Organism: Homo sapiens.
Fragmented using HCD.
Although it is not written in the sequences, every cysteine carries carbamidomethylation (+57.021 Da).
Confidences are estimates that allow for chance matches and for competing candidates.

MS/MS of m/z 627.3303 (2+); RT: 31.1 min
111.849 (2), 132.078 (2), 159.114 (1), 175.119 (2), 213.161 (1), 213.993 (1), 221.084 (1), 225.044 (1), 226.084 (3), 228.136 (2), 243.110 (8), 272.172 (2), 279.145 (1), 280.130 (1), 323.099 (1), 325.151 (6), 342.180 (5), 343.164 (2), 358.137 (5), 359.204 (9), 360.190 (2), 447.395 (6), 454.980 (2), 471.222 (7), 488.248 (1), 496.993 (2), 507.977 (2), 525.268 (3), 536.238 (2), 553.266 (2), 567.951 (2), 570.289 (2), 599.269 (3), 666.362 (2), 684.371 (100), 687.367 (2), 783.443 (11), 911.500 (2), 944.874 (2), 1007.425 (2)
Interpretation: LDNQVPVESPR
ID confidence: firm
Not ruled out: none in contention
Formula: C53H88N16O19
Calculated mass: 1252.6412 Da
Explained intensity: 79%
Protein match: Small ribosomal subunit protein mS29 (DAP3, P51398)
Location: 36-46
Labelled peaks:
111.849 2 unknown
132.078 2 unknown
159.114 1 unknown
175.119 2 y1
213.161 1 unknown
213.993 1 unknown
221.084 1 unknown
225.044 1 unknown
226.084 3 unknown
228.136 2 internal QV
243.110 8 internal NQ
272.172 2 y2
279.145 1 unknown
280.130 1 unknown
323.099 1 unknown
325.151 6 b3-H2O
342.180 5 y3-NH3
343.164 2 b3
358.137 5 internal DNQ
359.204 9 y3
360.190 2 unknown
447.395 6 unknown
454.980 2 unknown
471.222 7 b4
488.248 1 y4
496.993 2 unknown
507.977 2 unknown
525.268 3 unknown
536.238 2 unknown
553.266 2 b5-NH3
567.951 2 unknown
570.289 2 b5
599.269 3 unknown
666.362 2 y6-H2O
684.371 100 y6
687.367 2 unknown
783.443 11 y7
911.500 2 y8
944.874 2 unknown
1007.425 2 unknown